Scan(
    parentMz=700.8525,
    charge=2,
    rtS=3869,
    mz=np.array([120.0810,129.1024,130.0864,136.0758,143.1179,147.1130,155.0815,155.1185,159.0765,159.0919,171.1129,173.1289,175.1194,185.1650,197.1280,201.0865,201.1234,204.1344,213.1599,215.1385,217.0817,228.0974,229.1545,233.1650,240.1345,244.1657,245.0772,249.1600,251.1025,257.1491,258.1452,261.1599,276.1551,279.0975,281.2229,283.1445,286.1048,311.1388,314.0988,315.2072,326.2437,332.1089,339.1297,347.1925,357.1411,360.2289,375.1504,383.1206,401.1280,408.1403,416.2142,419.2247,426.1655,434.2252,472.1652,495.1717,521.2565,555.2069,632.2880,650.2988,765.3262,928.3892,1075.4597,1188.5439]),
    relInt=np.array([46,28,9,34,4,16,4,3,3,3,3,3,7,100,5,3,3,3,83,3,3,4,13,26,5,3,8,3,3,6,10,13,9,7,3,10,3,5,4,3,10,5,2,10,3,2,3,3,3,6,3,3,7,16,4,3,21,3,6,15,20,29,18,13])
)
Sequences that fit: {"IVLFYDESSAEK": "99%"}
Elemental formula: C64H97N13O22; Theoretical neutral mass: 1399.6871 Da; Error: +2.4 ppm; Share of listed intensity explained: 86%; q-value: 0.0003; Species: Treponema denticola
Assigned peaks:
imm(F)	120.0810
y1-H2O	129.1024
y1-NH3	130.0864
imm(Y)	136.0758
y1	147.1130
SA internal	159.0765
a2	185.1650
AE internal	201.0865
b2	213.1599
ES internal	217.0817
LF-CO internal	233.1650
DE internal	245.0772
YD-CO internal	251.1025
y2-H2O	258.1452
LF internal	261.1599
y2	276.1551
YD internal	279.0975
FY-CO internal	283.1445
FY internal	311.1388
DES-H2O internal	314.0988
b3	326.2437
DES internal	332.1089
y3	347.1925
VLF internal	360.2289
ESSA internal	375.1504
YDE internal	408.1403
y4-H2O	416.2142
FYD internal	426.1655
y4	434.2252
YDES internal	495.1717
y5	521.2565
FYDE internal	555.2069
y6-H2O	632.2880
y6	650.2988
y7	765.3262
y8	928.3892
y9	1075.4597
y10	1188.5439

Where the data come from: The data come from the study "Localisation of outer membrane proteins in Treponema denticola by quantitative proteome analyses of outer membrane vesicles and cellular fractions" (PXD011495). Organism: Treponema denticola ATCC 35405. Conditions of this sample: strain: ATCC 35405. Digest: trypsin. Fragmentation by HCD; spectra measured on Q Exactive.